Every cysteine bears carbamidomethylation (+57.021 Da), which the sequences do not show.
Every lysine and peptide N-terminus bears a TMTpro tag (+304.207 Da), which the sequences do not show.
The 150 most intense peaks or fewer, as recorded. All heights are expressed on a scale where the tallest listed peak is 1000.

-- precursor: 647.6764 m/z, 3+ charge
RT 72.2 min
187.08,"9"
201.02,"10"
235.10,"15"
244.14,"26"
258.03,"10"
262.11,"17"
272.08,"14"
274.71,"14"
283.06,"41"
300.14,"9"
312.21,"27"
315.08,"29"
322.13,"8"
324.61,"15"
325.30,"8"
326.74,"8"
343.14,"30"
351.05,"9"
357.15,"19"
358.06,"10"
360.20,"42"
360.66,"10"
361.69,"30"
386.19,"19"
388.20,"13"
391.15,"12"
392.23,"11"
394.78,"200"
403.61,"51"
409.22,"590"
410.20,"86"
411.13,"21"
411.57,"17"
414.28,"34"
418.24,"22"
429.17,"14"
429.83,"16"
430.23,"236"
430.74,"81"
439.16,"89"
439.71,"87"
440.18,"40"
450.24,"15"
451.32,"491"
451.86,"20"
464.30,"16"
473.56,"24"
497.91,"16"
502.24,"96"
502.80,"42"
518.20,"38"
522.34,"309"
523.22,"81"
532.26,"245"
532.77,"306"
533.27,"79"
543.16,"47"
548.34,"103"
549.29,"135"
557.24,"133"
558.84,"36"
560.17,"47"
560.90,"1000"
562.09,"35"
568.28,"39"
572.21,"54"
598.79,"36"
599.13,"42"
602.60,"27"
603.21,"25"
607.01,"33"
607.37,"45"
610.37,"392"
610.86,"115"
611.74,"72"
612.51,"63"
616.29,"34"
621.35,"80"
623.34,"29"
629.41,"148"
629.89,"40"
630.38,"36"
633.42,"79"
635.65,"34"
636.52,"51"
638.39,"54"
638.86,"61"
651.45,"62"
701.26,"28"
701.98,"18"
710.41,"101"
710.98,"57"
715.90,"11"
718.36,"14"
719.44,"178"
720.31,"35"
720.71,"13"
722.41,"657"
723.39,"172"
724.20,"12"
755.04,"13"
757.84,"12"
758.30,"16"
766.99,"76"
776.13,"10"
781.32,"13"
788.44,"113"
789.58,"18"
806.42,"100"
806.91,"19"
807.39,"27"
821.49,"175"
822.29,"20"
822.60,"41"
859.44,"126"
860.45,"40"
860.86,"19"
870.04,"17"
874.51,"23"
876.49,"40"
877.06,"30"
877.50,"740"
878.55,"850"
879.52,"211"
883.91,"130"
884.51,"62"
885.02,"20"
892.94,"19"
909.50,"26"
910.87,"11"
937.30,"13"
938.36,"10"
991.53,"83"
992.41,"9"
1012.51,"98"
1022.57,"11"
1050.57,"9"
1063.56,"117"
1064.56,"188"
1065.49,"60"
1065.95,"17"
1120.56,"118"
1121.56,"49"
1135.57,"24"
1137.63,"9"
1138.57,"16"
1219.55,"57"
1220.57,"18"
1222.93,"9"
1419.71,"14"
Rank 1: DEVASAWGVAELPHR
ID confidence: 99%
Formula: C80[13C]7H134N22[15N]2O26
Calculated monoisotopic mass: 1940.0077 Da
Matched intensity: 62%
Backbone bonds with an ion: 12 of 14
Organism: Streptomyces formicae
Measured neutral mass: 1940.007 Da
Stretches of unproven order: D1-E2, V3-A4
Fragment ions: b8 2+ (560.90), y8 (878.55), b6 (877.50), y6 (722.41), y3 (409.22), b9 2+ (610.37), y4 (522.34), b7 2+ (532.26), y8 13C (879.52), y9 (1064.56), b4 (719.44), y7 (821.49), y6 13C (723.39), b2 (549.29), b14 2+ (883.91), b6-H2O (859.44), b8 (1120.56), b7 (1063.56), b5-H2O (788.44), b11 2+ (710.41), b5 (806.42), y8 2+ (439.71), y3 13C (410.20), y4 13C (523.22), y8-H2O 2+ (430.74), y5-H2O (633.42), b12 2+ (766.99), y5 (651.45), y9 13C (1065.49), b9 (1219.55), b8 13C (1121.56), y10 2+ (568.28), b4 13C (720.31), y6 2+ (361.69), y2 (312.21), y10 (1135.57), y7 13C (822.29), b9 13C (1220.57), b5-H2O 13C (789.58)

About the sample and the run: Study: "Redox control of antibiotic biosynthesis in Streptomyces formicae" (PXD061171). Taxon: Streptomyces formicae. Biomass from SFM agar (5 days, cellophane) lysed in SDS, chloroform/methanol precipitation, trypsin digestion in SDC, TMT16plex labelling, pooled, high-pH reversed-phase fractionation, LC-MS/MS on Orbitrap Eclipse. Experimental condition: material: whole-cell biomass; medium: SFM agar; time: 5 days growth. Digestion: trypsin. These are CID spectra acquired on Orbitrap Eclipse. Fragments were measured at unit resolution, so match them within 0.5 m/z.